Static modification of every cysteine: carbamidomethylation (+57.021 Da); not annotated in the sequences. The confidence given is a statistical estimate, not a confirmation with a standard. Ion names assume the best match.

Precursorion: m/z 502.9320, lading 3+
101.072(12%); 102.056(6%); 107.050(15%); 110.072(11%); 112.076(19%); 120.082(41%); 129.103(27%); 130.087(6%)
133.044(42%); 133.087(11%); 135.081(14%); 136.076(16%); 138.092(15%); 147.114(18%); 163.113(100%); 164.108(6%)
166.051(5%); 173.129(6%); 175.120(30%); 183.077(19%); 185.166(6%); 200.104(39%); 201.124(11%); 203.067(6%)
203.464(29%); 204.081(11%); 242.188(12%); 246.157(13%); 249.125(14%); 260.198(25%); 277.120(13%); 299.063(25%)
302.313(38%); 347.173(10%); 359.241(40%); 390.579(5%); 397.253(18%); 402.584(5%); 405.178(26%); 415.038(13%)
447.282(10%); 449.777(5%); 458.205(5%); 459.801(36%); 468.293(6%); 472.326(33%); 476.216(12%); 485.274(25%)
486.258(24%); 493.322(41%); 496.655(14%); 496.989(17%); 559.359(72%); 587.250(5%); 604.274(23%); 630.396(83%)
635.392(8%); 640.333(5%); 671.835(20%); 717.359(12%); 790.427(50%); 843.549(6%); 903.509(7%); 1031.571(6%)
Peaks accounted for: 175.120 y1; 246.157 y2; 359.241 y3; 472.326 y4; 559.359 y5; 630.396 y6; 790.427 y7; 903.509 y8; 1031.571 y9; 200.104 b2; 347.173 b3; 476.216 b4; 604.274 b5; 717.359 b6; 183.077 b2-NH3; 458.205 b4-H2O; 587.250 b5-NH3; 405.178 internal QFE; 101.072 imm Q; 102.056 imm E; 120.082 imm F; 133.044 imm C(cam)
Putative peptide: AQFEQLCASLLAR
Estimated confidence: confident, 99%
PTMs: only the fixed ones; Matched intensity: 45%; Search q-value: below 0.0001; Source protein: Heat shock 70 kDa protein 4L (HSPA4L, A0A3Q1M7L5); Position in protein: 487-499; Taxon: Bos taurus; Residues the ladder does not order: A1-Q2

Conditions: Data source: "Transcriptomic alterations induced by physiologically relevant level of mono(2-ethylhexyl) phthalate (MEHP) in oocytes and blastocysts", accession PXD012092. The sample material stems from Bos taurus. Conditions of this sample: material: in vitro matured oocytes (pool of 200). The sample was digested using trypsin. Instrument of acquisition: Q Exactive.